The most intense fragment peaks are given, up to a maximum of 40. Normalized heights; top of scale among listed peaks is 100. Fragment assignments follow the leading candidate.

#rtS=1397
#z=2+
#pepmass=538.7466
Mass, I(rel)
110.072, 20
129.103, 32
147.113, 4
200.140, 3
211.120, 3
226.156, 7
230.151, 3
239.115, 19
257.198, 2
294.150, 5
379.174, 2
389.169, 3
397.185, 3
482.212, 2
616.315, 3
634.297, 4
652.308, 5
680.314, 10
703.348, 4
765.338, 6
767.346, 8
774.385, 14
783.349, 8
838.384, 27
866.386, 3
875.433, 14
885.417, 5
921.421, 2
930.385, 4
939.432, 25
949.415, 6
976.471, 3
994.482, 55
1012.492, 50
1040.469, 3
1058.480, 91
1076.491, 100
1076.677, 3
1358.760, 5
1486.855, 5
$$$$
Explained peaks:
  110.07 H immonium
  129.10 y_1-H2O
  147.11 y_1
  211.12 a_2
  230.15 y_2-CH4SO
  239.12 b_2
  294.15 y_2
  379.17 b_4-H2O
  397.19 b_4
  482.21 y_4
  616.32 y_6-CH4SO
  634.30 b_7-H2O
  652.31 b_7
  680.31 y_6
  703.35 y_7-CH4SO
  765.34 b_8-H2O
  767.35 y_7
  774.39 y_8-CH4SO
  783.35 b_8
  838.38 y_8
  866.39 b_9-CH4SO
  875.43 y_9-CH4SO
  921.42 y_9-H2O
  930.39 b_9
  939.43 y_9
  1076.49 prec
Candidate: HTASPTGMM[Oxidation]K (0.99)
Modifications: oxidation on M9
Formula: C43H73N13O15S2
Error: -0.4 ppm
Cleavages seen: 8 of 9
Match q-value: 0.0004
Source protein: Protein transport protein Sec24D (SEC24D, O94855)
Position in protein: 34-43
Species: Homo sapiens

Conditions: organism=Homo sapiens. The sample: strain: ECN90 beta-cell line; material: pancreatic beta cells; treatment: interferon-alpha; fraction: even HPLC fractions pool. The peptides were not produced by a protease digestion step. Which instrument? Q Exactive HF.